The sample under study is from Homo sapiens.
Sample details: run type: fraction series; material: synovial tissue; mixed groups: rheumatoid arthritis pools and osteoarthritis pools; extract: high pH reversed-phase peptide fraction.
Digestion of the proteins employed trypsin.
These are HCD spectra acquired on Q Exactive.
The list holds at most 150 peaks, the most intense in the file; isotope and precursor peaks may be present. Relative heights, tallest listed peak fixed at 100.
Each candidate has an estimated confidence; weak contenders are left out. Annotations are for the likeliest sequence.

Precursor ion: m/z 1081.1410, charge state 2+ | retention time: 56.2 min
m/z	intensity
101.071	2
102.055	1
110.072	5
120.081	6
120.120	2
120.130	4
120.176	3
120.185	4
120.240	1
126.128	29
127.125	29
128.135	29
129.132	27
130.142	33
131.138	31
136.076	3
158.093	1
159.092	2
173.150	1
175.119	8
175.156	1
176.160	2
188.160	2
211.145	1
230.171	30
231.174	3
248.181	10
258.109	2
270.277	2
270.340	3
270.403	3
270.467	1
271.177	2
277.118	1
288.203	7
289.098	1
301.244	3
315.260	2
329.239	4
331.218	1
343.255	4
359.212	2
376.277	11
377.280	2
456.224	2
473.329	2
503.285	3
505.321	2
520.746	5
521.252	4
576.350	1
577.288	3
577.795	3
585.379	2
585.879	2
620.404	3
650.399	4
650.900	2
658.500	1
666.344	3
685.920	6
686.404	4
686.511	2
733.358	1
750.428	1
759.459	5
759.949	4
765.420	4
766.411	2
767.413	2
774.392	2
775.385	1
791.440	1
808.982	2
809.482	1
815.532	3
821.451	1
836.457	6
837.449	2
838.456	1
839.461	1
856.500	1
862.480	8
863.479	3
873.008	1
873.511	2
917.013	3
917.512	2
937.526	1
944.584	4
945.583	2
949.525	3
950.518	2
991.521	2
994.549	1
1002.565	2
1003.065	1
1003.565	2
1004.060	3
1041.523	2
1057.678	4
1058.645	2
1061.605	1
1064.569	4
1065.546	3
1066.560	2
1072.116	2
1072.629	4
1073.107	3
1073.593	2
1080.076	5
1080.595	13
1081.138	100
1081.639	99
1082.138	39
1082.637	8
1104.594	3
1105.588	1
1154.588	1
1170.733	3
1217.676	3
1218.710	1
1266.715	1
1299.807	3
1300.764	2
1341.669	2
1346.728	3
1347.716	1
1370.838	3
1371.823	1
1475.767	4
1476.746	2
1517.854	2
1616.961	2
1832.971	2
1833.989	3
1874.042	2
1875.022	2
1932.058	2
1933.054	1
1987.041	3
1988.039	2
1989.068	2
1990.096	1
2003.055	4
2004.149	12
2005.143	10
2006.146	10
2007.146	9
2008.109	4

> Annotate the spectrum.
ion	m/z
y1 +R	175.119
y2 +L	288.203
y6	791.440
y7 +A	862.480
y8 +E	991.521
y9 +I	1104.594
y10 +I	1217.676
y11 +E	1346.728
y12 +E	1475.767
y13^2+ +K[TMT6plex]	917.013
b1 +[TMT6plex]-V	329.239
b3 +K[TMT6plex]E	815.532
b4 +E	944.584
b5 +I	1057.678
b6 +I	1170.733
b7 +E	1299.807
b7^2+	650.399
b8 +A	1370.838
b8^2+	685.920
b9^2+ +F	759.459
b10 +V	1616.961
b10^2+	808.982
b11^2+ +Q	873.008
b12 +E	1874.042
b12^2+	937.526
y1-NH3	158.093
y2-NH3	271.177
a1	301.244
a2	658.500
precursor-H2O^2+	1072.116
precursor-NH3^2+	1072.629
precursor^2+	1081.138
imm Q	101.071
imm E	102.055
imm F	120.081
tag ion	230.171
reporter ion	126.128
reporter ion	127.125
reporter ion	128.135
reporter ion	129.132
reporter ion	130.142
reporter ion	131.138
tag ion isotope	231.174
b7^2+ isotope	650.900
b10^2+ isotope	809.482
y7 isotope	863.479
y13^2+ isotope	917.512
b4 isotope	945.583
precursor^2+ isotope	1081.639
precursor^2+ 2nd isotope	1082.138
precursor^2+ 3rd isotope	1082.637
y9 isotope	1105.588

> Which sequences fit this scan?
{"[TMT6plex]-VK[TMT6plex]EEIIEAFVQELR": "99%"}

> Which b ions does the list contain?
b1, b3, b4, b5, b6, b7, b8, b9, b10, b11 and b12.

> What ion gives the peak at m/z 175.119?
What appears at m/z 175.119 is y1, namely the last residue (R), charge 1+.

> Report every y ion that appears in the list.
y1, y2, y6, y7, y8, y9, y10, y11, y12 and y13.